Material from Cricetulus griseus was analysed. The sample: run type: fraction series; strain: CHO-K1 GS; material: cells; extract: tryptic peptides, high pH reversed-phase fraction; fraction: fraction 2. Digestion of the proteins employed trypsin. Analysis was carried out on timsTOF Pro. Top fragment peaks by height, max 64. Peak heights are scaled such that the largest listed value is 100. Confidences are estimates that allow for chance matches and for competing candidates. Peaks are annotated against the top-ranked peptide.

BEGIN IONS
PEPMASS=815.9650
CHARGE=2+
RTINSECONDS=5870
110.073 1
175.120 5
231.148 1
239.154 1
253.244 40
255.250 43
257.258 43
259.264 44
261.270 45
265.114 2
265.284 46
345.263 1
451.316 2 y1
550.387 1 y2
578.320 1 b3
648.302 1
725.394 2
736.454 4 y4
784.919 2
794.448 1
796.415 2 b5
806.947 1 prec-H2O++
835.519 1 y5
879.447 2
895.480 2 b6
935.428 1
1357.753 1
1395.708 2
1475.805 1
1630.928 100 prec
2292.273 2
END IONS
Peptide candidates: {"[+304.2071]-GDTFAVGEVK[+304.2071]": "high"}
Formula: C61[13C]14H121N13[15N]4O22 | Theoretical neutral mass: 1629.9223 Da | Precursor mass error: -4.2 ppm | Backbone bonds with an ion: 5 of 9 | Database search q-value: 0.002 | Observed mass: 1629.915 Da | Stretches of unproven order: G1-T3, F4-A5, G7-E8